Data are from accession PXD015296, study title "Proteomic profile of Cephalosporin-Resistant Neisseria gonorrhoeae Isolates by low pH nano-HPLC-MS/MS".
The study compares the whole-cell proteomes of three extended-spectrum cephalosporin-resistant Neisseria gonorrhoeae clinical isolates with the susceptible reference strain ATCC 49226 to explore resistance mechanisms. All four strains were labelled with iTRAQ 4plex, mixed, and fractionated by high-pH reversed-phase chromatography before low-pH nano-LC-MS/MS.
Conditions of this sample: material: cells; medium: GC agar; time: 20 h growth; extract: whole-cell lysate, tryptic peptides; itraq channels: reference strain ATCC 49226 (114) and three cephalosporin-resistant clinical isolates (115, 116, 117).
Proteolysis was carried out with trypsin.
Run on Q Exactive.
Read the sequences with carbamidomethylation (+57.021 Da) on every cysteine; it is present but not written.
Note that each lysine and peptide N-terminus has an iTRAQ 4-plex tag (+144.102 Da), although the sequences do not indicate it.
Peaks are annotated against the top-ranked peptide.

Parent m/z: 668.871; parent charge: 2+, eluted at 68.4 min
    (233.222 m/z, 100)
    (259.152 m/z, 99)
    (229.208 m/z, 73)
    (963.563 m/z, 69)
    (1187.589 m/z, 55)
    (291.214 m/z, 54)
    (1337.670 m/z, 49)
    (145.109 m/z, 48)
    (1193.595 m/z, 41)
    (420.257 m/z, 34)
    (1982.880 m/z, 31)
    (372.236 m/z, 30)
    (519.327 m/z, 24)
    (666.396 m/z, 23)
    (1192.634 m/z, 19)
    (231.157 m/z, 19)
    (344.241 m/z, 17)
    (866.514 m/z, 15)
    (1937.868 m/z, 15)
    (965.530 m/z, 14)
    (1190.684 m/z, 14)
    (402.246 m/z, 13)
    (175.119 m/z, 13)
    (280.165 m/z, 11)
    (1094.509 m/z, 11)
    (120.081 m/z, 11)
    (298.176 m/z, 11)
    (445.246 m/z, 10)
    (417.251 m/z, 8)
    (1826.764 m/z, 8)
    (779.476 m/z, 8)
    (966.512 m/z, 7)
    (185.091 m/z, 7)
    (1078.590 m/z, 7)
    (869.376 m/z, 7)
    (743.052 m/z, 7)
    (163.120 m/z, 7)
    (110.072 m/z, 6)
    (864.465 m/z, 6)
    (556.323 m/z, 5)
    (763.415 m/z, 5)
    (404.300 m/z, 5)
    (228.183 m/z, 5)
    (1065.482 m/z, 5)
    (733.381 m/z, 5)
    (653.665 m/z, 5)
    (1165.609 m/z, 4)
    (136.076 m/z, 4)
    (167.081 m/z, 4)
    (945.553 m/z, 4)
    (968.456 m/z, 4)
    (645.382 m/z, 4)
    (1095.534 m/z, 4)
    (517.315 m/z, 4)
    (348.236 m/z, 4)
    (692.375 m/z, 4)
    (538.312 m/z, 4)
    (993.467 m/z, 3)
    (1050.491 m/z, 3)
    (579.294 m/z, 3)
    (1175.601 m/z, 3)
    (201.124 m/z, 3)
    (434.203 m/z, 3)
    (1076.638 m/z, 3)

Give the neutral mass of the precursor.
Computed: 1335.727 Da. Method: (m/z − 1.00728) × 2.

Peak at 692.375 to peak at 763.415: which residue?
The residue matching the gap of 71.040 is alanine (A), residue mass 71.037.

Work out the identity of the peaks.
175.119 (y1+), 579.294 (y5+), 692.375 (y6+), 763.415 (y7+), 864.465 (y8+), 1078.590 (y10+), 259.152 (b1+), 372.236 (b2+), 645.382 (b5+), 434.203 (y3-NH3+), 556.323 (b4-H2O+), 231.157 (a1+), 344.241 (a2+), 120.081 (imm. F), 145.109 (cleaved tag)

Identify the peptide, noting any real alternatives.
NITTALGAFER [0.99]

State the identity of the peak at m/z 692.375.
Ion y6+ is the peak at m/z 692.375: the last 6 residues (LGAFER), charge 1+.

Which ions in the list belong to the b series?
b1, b2 and b5.

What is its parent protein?
Cytochrome c551 peroxidase (ccpA, A0A1D3HIT0), residues 211 to 221.